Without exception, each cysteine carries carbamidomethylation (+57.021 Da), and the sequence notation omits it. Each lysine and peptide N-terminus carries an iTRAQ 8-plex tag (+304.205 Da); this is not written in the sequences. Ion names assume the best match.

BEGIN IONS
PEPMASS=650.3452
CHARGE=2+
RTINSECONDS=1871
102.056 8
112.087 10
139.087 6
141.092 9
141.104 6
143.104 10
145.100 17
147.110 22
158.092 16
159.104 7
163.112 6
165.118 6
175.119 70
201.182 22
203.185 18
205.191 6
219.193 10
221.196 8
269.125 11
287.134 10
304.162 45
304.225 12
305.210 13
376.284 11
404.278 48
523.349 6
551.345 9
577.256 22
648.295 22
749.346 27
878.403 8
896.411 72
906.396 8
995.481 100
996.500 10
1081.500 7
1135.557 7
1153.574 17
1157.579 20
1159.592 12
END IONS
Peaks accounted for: 102.056 imm E | 112.087 imm R-NH3 | 158.092 y1-NH3 | 175.119 y1 | 287.134 y2-NH3 | 304.162 y2 | 305.210 cleaved tag | 376.284 a1 | 404.278 b1 | 523.349 a2 | 551.345 b2 | 577.256 y5 | 648.295 y6 | 749.346 y7 | 878.403 y8-H2O | 896.411 y8
What it could be:
1) VFTAGSEER, 0.99
Calculated monoisotopic mass: 1298.6773 Da
Error: -1.1 ppm
Intensity explained: 53%
Bond coverage: 6 of 8
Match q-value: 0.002
Taxon: Capra hircus
Observed mass: 1298.676 Da
Residues the ladder does not order: G5-E7

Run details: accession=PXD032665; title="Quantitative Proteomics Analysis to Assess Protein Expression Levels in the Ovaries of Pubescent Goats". This one is from Capra hircus. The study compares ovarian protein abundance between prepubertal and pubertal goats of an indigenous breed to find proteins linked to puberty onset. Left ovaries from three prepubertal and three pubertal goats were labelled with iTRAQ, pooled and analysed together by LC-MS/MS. Sample conditions: strain: Anhui white goat; material: ovary; itraq mix: prepubertal and pubertal ovaries. Digested with trypsin. Instrument used: Q Exactive HF.